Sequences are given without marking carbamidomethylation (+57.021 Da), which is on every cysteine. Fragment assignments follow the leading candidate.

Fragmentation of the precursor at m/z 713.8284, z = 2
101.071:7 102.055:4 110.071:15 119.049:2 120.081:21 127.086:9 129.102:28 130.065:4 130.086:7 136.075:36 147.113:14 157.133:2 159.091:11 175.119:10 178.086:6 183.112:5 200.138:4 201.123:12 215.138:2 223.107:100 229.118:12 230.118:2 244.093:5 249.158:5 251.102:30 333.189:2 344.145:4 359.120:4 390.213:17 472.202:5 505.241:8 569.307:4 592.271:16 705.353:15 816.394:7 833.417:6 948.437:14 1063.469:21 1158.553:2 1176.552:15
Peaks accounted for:
147.11	y1
333.19	y2
390.21	y3
505.24	y4
592.27	y5
705.35	y6
833.42	y7
948.44	y8
1063.47	y9
1176.55	y10
251.10	b2
129.10	y1-H2O
130.09	y1-NH3
816.39	y7-NH3
1158.55	y10-H2O
223.11	a2
183.11	int. LS-H2O
201.12	int. LS
229.12	int. LD
244.09	int. DQ
344.15	int. LDD
359.12	int. DDQ
472.20	int. LDDQ
101.07	Imm-Q
136.08	Imm-Y
159.09	Imm-W
Match: SYLDDQLSDGWK [secure]
Calculated monoisotopic mass: 1425.6412 Da; Share of listed intensity explained: 82%; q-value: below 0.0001; Residues whose order the peaks leave open: S1-Y2

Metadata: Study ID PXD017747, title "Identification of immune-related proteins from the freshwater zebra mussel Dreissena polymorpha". Source organism: Dreissena polymorpha. The proteins were cleaved with trypsin. Tandem mass spectra were obtained on Q Exactive HF.